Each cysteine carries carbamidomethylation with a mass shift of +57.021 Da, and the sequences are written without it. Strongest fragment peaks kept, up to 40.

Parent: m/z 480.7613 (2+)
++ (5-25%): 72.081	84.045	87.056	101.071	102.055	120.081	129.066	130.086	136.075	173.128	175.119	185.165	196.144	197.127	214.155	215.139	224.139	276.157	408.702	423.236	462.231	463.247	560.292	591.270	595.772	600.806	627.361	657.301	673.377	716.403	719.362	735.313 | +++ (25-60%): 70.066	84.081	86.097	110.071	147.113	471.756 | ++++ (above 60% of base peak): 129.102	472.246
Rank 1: QLKEWEK
Match confidence: firm, 99%
Alternative assignments: none in contention
Elemental formula: C44H69N11O13
Explained intensity: 62%
Bond coverage: 5 of 6
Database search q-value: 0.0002
Neutral mass: 959.508 Da
Residues whose order the peaks leave open: Q1-L2
Identified fragments: y1+ = 147.113, y2+ = 276.157, y3+ = 462.231, y4+ = 591.270, y5+ = 719.362, y1-H2O+ = 129.102, y1-NH3+ = 130.086, b2-H2O+ = 224.139, a1+ = 101.071, a2+ = 214.155, prec-H2O++ = 471.756, prec-NH3++ = 472.246, immonium E-H2O = 84.045, immonium K-NH3 = 84.081, immonium L/I = 86.097, immonium E = 102.055

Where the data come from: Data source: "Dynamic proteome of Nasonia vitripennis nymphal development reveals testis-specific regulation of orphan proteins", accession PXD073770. The sample analysed here came from Nasonia vitripennis. The digest was prepared with trypsin. Acquired on Q Exactive HF.